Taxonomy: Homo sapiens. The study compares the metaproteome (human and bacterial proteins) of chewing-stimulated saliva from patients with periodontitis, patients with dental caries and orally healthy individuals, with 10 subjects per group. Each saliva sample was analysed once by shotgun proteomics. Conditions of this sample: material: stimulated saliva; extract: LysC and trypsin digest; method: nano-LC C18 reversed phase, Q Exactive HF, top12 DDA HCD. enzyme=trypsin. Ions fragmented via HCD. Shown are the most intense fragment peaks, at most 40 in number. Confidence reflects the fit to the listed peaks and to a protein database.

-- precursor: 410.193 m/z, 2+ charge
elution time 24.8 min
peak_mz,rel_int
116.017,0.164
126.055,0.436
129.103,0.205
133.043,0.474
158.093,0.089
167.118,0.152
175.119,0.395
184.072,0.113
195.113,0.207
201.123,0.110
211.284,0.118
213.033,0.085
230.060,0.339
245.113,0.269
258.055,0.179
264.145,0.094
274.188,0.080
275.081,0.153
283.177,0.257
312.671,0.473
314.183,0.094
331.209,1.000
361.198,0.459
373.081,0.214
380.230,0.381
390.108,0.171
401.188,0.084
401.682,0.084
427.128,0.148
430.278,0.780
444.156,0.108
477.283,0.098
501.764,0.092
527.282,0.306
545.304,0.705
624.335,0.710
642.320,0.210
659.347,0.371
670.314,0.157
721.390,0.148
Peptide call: C[Carbamidomethyl]NN[Deamidated]VGVR
Conf.: 99%
Modified residues: carbamidomethylation on C1 and deamidation on N3 | Theoretical neutral mass: 818.3705 Da | Share of listed intensity explained: 47% | Bonds covered: 6 of 6 | Observed mass: 818.371 Da
Labelled peaks: a1 at 133.043, y1-NH3 at 158.093, y1 at 175.119, b2-NH3 at 258.055, y2 at 274.188, b2 at 275.081, y3-NH3 at 314.183, y3 at 331.209, b3-NH3 at 373.081, b3 at 390.108, parent-H2O^2 at 401.188, parent-NH3^2 at 401.682, y4 at 430.278, y5 at 545.304, y6-NH3 at 642.320, y6 at 659.347